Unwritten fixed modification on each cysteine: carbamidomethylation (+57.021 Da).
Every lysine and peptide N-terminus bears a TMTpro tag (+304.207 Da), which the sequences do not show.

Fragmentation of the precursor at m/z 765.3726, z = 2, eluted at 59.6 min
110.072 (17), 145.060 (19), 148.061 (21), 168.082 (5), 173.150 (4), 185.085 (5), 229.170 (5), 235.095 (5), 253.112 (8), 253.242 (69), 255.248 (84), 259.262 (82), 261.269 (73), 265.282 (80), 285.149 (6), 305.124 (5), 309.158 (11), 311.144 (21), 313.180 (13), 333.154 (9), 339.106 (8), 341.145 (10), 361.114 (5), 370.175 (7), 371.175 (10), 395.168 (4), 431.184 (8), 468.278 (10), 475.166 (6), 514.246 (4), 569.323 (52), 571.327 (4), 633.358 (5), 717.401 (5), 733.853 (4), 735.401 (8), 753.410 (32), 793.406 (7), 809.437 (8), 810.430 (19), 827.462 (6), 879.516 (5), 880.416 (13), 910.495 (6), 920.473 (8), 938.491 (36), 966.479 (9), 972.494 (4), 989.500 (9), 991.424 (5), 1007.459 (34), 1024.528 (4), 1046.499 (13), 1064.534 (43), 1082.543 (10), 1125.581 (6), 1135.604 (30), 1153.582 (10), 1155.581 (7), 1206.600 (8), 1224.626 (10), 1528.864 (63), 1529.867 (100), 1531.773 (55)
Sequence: YTPSGQSGAAASE
ID confidence: very high
Also possible: none
Molecular formula: C58[13C]7H101N15[15N]2O25; Mass error: -1.5 ppm; Share of listed intensity explained: 23%; Backbone bonds with an ion: 10 of 12; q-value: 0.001; Protein match: Fructose-bisphosphate aldolase (Aldoa, A0A061IB69); Protein positions: 397-409; Organism: Cricetulus griseus; Observed mass: 1528.731 Da; Specificity: one end was not made by the enzyme; Stretches of unproven order: P3-S4, S7-G8
Explained peaks: 569.323 = b2, 1064.534 = b8-H2O, 938.491 = b6, 753.410 = b4, 148.061 = y1, 810.430 = b5, 1153.582 = b9, 468.278 = b1, 1082.543 = b8, 1224.626 = b10, 1206.600 = b10-H2O, 920.473 = b6-H2O, 735.401 = b4-H2O, 370.175 = internal PSGQ, 1125.581 = a9, 910.495 = a6, 235.095 = y2

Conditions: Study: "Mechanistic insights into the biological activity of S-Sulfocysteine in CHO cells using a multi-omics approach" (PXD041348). The sample was sourced from Cricetulus griseus. Experimental condition: run type: fraction series; strain: CHO-K1 GS; material: cells; extract: tryptic peptides, high pH reversed-phase fraction; fraction: fraction 1. The proteins were cleaved with trypsin. The experiment used timsTOF Pro as its mass spectrometer.